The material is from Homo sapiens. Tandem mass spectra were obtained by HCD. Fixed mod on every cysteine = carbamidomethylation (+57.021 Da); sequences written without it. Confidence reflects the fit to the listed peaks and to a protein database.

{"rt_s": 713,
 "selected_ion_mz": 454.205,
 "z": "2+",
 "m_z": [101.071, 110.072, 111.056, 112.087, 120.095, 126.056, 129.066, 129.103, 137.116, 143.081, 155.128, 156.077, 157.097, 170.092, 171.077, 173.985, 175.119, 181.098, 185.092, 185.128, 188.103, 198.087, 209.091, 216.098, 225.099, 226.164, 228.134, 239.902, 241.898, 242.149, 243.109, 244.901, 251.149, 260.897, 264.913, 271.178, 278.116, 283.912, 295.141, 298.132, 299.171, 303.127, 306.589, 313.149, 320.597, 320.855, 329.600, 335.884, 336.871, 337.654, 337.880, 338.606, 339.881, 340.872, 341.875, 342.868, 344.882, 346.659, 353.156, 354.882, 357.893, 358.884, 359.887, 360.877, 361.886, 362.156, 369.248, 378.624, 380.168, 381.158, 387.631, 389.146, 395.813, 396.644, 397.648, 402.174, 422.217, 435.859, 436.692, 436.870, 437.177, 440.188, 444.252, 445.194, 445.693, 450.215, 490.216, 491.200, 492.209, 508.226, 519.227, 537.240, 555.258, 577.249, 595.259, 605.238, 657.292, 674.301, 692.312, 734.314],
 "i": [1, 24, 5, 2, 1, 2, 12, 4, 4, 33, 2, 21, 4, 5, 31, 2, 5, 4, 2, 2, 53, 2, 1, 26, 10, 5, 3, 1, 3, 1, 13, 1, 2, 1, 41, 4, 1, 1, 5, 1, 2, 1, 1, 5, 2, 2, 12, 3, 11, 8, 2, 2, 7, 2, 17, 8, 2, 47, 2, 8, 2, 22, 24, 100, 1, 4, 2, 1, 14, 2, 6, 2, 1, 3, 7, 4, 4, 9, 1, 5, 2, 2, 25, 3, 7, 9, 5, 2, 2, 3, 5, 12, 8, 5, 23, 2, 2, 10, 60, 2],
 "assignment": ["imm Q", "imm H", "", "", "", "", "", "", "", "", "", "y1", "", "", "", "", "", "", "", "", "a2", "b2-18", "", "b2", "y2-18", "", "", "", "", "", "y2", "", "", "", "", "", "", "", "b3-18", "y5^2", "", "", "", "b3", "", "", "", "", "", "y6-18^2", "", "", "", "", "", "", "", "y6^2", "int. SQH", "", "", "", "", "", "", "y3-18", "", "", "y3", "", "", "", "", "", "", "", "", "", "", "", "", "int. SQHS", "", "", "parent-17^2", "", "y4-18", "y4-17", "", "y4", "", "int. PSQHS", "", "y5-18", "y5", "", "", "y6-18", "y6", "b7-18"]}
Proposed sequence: NTPSQHSH, 99%
Modifications: none; Elemental formula: C36H54N14O14; Calculated monoisotopic mass: 906.3944 Da; Share of listed intensity explained: 41%; From protein: Bcl-2-associated transcription factor 1 (BCLAF1, Q9NYF8); Residues: 256-263; Species: Homo sapiens; Measured neutral mass: 906.395 Da